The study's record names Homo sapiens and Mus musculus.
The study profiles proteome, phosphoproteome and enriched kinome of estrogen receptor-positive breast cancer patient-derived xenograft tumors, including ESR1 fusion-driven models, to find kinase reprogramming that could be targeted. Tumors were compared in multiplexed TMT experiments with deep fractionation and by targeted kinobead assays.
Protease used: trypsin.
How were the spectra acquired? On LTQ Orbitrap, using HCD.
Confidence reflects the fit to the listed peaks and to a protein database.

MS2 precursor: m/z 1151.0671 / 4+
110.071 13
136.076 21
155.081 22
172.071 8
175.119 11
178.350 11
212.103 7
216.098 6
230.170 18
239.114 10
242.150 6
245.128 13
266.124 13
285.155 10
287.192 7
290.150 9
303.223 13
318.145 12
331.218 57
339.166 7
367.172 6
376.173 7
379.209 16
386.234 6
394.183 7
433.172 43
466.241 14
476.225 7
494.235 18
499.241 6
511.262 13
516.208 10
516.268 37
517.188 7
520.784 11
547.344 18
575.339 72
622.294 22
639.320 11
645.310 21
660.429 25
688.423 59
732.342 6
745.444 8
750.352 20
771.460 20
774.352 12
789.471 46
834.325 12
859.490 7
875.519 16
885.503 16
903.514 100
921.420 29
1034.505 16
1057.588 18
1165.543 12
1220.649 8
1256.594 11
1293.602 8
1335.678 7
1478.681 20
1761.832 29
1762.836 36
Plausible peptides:
1. (+229.16)-TPFITNPGYDTENGIQLPGTTHQQPSVGQQMIFEEHGFR (0.99)
PTMs: a TMT 6/10/11-plex tag on the N-terminus | Elemental formula: C201[13C]4H307N54[15N]O64S | Precursor mass error: +2.4 ppm | Intensity explained: 84% | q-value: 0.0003 | Source protein: Fibronectin (Fn1, P11276) | Protein's organism: Mus musculus | Residues the ladder does not order: P2-F3, P7-G8, T11-Q24, P25-V27, G28-Q29, G37-F38
Annotation:
175.119,y1
379.209,y3
516.268,y4
645.310,y5
774.352,y6
921.420,y7
1034.505,y8
1165.543,y9
1293.602,y10
1478.681,y12
1761.832,y15
331.218,b1
575.339,b3
688.423,b4
789.471,b5
903.514,b6
1057.588,b8
1220.649,b9
1335.678,b10
499.241,y4-NH3
771.460,b5-H2O
885.503,b6-H2O
303.223,a1
547.344,a3
660.429,a4
875.519,a6
155.081,internal PG
172.071,internal NG
212.103,internal NP
216.098,internal TN
239.114,internal TH
242.150,internal IQ
245.128,internal PF
266.124,internal HQ
285.155,internal NGI
318.145,internal PGY
367.172,internal THQ
394.183,internal HQQ
433.172,internal PGYD
494.235,internal PGTTH
622.294,internal PGTTHQ
110.071,H immonium
136.076,Y immonium
230.170,tag ion
1762.836,y15 M+1